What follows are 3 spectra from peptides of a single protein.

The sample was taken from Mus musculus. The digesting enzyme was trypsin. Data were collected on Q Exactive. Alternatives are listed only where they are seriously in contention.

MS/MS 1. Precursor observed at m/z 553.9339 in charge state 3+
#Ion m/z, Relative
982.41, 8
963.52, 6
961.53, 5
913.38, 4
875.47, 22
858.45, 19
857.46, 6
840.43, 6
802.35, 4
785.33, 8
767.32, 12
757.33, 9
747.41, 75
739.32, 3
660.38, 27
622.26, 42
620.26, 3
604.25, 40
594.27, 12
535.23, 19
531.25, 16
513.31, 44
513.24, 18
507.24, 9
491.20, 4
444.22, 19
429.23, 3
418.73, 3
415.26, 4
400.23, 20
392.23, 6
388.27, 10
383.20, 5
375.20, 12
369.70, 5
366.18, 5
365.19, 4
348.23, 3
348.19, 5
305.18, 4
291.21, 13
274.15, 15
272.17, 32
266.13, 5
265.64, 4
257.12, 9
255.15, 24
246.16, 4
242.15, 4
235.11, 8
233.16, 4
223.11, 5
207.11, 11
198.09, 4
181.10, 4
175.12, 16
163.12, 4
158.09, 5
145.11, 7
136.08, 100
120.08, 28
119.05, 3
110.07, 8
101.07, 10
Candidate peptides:
1. [iTRAQ4plex]-ETC[Carbamidomethyl]SYQSFLQPR (prob. 0.99)
Annotated peaks: y1 +R at 175.12, y2 +P at 272.17, y3 +Q at 400.23, y4 +L at 513.31, y5 +F at 660.38, y6 +S at 747.41, y7 +Q at 875.47, b1 +[iTRAQ4plex]-E at 274.15, b2 +T at 375.20, b3 +C[Carbamidomethyl] at 535.23, b4 +S at 622.26, b5 +Y at 785.33, b6 +Q at 913.38, y1-NH3 at 158.09, y2-NH3 at 255.15, y3-NH3 at 383.20, y7-H2O at 857.46, y7-NH3 at 858.45, y7-H2O++ at 429.23, b4-H2O at 604.25, b5-H2O at 767.32, b7-H2O at 982.41, a1 at 246.16, a3 at 507.24, a4 at 594.27, a5 at 757.33, int SF-CO at 207.11, int SF at 235.11, int LQ at 242.15, int SFL at 348.19, Imm-Q at 101.07, Imm-F at 120.08, Imm-Y at 136.08, tag ion at 145.11

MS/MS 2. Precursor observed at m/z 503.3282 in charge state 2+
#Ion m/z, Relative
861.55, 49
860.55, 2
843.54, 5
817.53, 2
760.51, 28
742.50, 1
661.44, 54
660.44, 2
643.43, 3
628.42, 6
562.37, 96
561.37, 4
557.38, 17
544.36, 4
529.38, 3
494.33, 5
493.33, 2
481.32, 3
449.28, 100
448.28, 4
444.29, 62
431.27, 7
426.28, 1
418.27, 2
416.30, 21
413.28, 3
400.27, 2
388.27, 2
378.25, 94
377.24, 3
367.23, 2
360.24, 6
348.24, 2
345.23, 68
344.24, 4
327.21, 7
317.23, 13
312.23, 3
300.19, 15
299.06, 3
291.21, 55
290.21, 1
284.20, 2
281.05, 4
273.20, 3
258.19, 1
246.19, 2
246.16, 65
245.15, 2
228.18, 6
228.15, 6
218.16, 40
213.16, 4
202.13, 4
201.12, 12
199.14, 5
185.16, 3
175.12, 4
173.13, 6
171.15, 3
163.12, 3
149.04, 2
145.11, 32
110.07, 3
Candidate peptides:
1. [iTRAQ4plex]-TVVLASK[iTRAQ4plex] (prob. 0.99)
Annotated peaks: y1 +K[iTRAQ4plex] at 291.21, y2 +S at 378.25, y3 +A at 449.28, y4 +L at 562.37, y5 +V at 661.44, y6 +V at 760.51, b1 +[iTRAQ4plex]-T at 246.16, b2 +V at 345.23, b3 +V at 444.29, b4 +L at 557.38, b5 +A at 628.42, y1-H2O at 273.20, y2-H2O at 360.24, y3-H2O at 431.27, y4-H2O at 544.36, y5-H2O at 643.43, y6-H2O at 742.50, b2-H2O at 327.21, b3-H2O at 426.28, a1 at 218.16, a2 at 317.23, a3 at 416.30, a4 at 529.38, precursor-H2O++ at 494.33, int VV-CO at 171.15, int VL-CO at 185.16, int VV at 199.14, int VL at 213.16, int VLA at 284.20, int VVL at 312.23, tag ion at 145.11

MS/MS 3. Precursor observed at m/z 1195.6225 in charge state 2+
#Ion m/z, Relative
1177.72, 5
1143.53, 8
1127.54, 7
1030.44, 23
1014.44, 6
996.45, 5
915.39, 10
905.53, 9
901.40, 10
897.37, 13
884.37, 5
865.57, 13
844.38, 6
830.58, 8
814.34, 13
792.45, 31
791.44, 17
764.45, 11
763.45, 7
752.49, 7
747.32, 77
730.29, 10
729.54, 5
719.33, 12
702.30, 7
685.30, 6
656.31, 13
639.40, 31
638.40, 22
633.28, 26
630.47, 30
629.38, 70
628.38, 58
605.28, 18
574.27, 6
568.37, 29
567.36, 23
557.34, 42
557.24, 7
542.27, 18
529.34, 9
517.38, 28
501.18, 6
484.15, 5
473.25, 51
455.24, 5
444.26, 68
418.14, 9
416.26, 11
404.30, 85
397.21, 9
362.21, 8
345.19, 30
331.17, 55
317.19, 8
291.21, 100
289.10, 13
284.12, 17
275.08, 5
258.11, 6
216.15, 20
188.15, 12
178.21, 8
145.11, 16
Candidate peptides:
1. [iTRAQ4plex]-AEQC[Carbamidomethyl]NPGELC[Carbamidomethyl]QETVLLIK[iTRAQ4plex] (prob. 0.99)
Annotated peaks: y1 +K[iTRAQ4plex] at 291.21, y2 +I at 404.30, y3 +L at 517.38, y4 +L at 630.47, y5 +V at 729.54, y6 +T at 830.58, b1 +[iTRAQ4plex]-A at 216.15, b2 +E at 345.19, b3 +Q at 473.25, b4 +C[Carbamidomethyl] at 633.28, b5 +N at 747.32, b6 +P at 844.38, b7 +G at 901.40, b8 +E at 1030.44, b9 +L at 1143.53, b3-H2O at 455.24, b5-NH3 at 730.29, b7-NH3 at 884.37, a1 at 188.15, a2 at 317.19, a4 at 605.28, a5 at 719.33, int EQ at 258.11, int C[Carbamidomethyl]N at 275.08, int PGE at 284.12, int QC[Carbamidomethyl] at 289.10, int PGEL at 397.21, int EQC[Carbamidomethyl] at 418.14, int PGELC[Carbamidomethyl] at 557.24, int PGELC[Carbamidomethyl]Q at 685.30, tag ion at 145.11

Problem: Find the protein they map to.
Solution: Testis-expressed protein 101 (Tex101, Q9JMI7).

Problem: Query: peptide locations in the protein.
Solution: AEQCNPGELCQETVLLIK (50-67), TVVLASK (73-79), ETCSYQSFLQPR (208-219).

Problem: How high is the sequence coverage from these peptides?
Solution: 37 of 250 residues (15%).